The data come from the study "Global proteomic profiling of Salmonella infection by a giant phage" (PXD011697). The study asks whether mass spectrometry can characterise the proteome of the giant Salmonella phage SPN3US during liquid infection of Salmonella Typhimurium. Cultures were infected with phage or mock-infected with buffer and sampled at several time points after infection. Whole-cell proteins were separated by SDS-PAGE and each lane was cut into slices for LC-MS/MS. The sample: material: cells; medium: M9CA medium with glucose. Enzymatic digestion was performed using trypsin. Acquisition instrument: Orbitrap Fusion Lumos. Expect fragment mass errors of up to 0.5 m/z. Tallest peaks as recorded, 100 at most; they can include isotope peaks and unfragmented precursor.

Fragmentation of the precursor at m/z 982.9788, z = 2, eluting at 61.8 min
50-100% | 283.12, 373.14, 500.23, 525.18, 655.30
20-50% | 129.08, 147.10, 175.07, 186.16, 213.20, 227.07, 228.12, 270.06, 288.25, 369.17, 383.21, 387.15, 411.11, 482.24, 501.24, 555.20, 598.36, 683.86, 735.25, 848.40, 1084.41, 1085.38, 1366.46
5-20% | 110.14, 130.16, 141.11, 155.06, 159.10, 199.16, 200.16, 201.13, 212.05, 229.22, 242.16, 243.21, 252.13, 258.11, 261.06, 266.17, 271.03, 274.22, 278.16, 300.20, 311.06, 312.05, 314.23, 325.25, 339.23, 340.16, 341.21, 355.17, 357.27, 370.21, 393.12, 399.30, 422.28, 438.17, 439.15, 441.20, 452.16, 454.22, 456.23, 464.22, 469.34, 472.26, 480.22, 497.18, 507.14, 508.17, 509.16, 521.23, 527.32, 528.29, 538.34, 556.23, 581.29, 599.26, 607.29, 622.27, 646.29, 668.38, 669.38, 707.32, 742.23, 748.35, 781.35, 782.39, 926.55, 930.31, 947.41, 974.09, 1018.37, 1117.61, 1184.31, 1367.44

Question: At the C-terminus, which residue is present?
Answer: Glutamine, written Q.

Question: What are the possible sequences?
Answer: ASDHNPLLVEFSPGKPEQ
Assignment confidence: 85%

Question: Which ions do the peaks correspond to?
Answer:
| m/z | ion |
|---|---|
| 110.14 | imm H |
| 129.08 | y_1-18 |
| 141.11 | b_2-18 |
| 147.10 | y_1 |
| 159.10 | b_2 |
| 258.11 | y_2-18 |
| 274.22 | b_3 |
| 355.17 | y_3-18 |
| 373.14 | y_3 |
| 393.12 | b_4-18 |
| 411.11 | b_4 |
| 497.18 | a_5 |
| 507.14 | b_5-18 |
| 508.17 | b_5-17 |
| 525.18 | b_5 |
| 622.27 | b_6 |
| 655.30 | y_6 |
| 707.32 | a_7 |
| 735.25 | b_7 |
| 742.23 | y_7 |
| 848.40 | b_8 |
| 947.41 | b_9 or y_17^2 |
| 974.09 | p-18^2 |
| 1018.37 | y_9 |
| 1117.61 | y_10 |

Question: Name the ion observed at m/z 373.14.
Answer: The ion at m/z 373.14 is y_3, corresponding to the last 3 residues (PEQ), charge 1+.